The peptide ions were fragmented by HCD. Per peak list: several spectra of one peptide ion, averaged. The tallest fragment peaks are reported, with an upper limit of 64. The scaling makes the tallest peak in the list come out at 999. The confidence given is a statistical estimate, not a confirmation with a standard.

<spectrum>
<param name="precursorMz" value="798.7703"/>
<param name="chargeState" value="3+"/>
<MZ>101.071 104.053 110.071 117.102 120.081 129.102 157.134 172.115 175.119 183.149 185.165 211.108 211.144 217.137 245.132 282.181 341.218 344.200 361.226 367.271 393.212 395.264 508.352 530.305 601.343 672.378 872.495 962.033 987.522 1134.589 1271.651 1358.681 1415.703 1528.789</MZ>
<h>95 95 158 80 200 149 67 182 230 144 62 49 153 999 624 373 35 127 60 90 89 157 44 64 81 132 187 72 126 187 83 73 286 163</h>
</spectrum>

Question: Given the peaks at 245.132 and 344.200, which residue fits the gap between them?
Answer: The spacing comes out at 99.068. That corresponds to valine (V), residue mass 99.068.

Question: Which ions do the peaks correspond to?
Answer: imm(Q) (101.071), imm(M) (104.053), imm(H) (110.071), imm(F) (120.081), y1 (175.119), internal-PL-CO (183.149), internal-PL (211.144), a2 (217.137), b2 (245.132), internal-PLA (282.181), internal-IVQ (341.218), b3 (344.200), internal-PLAI (395.264), internal-PLAII (508.352), y5 (530.305), y6 (601.343), y7 (672.378), y9 (872.495), y19^2+ (962.033), y10 (987.522), y11 (1134.589), y12 (1271.651), y13 (1358.681), y14 (1415.703), y15 (1528.789)

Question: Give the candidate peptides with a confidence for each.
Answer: MIVQPLAIIGSHFDSIAAGNLAR
Match confidence: near certain

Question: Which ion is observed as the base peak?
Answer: Assignment for m/z 217.137: a2, i.e. the first 2 residues (MI), charge 1+, minus CO.

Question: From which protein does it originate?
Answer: Methyl-accepting chemotaxis protein IV (tap, P07018), residues 213 to 235.

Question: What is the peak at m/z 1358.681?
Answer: Ion: y13. m/z: 1358.681. Corresponds to the last 13 residues (SHFDSIAAGNLAR), charge 1+.

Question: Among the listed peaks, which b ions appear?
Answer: b2 and b3.